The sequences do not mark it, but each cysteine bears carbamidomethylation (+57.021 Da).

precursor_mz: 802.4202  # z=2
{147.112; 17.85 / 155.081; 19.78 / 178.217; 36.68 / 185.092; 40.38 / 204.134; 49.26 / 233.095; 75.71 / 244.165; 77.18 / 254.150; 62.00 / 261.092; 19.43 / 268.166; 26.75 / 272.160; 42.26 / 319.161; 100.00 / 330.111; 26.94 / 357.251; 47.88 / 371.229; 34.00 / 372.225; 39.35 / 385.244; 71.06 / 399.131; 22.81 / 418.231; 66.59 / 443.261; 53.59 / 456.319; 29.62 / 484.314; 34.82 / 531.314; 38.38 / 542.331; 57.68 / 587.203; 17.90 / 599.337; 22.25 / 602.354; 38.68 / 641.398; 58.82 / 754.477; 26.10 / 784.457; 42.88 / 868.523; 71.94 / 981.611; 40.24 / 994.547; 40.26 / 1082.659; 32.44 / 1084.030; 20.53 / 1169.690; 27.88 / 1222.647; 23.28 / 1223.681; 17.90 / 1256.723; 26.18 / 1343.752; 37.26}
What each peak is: 147.112 y1; 244.165 y2; 372.225 y4; 443.261 y5; 542.331 y6; 641.398 y7; 754.477 y8; 868.523 y9; 981.611 y10; 1082.659 y11; 1169.690 y12; 1256.723 y13; 1343.752 y14; 261.092 b2; 330.111 b3-H2O; 233.095 a2
What it could be:
- EMSSSTLNLVVAGAPK (prob. 0.99)
Modifications: none | Formula: C68H118N18O24S | Explained intensity: 42% | Cleavages seen: 13 of 15 | Protein's organism: Homo sapiens | Neutral mass: 1602.826 Da

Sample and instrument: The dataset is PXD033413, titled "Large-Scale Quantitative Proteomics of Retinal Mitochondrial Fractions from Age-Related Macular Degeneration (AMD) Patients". Material from Homo sapiens was analysed. Experimental condition: material: retinal pigment epithelium, organelle-enriched fraction; clinical group: early AMD (Minnesota Grading System stage 2). The proteins were cleaved with trypsin. Instrument of acquisition: Orbitrap Fusion Lumos.